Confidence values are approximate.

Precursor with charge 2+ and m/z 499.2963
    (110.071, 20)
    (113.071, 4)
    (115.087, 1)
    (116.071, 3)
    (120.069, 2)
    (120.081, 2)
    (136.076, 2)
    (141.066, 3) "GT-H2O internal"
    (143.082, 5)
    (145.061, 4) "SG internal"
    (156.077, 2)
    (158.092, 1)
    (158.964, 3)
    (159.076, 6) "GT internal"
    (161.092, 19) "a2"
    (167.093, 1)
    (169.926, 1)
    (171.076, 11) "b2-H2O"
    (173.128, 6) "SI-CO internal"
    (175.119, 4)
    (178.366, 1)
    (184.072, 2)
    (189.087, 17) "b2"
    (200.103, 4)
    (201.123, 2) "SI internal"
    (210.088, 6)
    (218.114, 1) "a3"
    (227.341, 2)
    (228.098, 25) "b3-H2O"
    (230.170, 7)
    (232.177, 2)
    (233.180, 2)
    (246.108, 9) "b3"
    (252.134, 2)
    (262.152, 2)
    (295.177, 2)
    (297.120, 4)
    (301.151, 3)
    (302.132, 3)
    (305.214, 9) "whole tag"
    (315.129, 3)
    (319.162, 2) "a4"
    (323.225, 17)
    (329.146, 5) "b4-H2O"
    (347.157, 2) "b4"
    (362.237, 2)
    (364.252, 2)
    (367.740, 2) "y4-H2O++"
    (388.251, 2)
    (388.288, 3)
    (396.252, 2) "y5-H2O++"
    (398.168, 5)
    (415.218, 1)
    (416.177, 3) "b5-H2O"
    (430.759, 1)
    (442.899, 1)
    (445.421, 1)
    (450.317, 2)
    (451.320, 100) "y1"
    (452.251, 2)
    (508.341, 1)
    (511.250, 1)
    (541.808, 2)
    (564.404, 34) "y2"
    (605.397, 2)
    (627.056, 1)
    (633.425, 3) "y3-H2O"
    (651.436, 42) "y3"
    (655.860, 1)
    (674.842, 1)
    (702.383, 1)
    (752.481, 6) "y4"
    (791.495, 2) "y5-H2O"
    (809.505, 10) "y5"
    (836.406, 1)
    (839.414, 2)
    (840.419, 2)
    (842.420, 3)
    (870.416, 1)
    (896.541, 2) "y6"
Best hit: TSGTSIK(+304.21)
Assignment confidence: 0.50
Close rivals: TSGTSLK(+304.21), probability 0.50
Mass alone cannot separate the I and L versions.

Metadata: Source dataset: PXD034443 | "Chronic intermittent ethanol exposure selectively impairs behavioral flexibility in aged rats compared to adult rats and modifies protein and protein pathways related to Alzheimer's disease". The sample was taken from Rattus norvegicus. Sample conditions: material: hippocampus; time: young adult (8 weeks old at start); tmt mix: ethanol gavage and water gavage rats; fraction: 17. Digested with trypsin. Spectra were acquired on Q Exactive HF.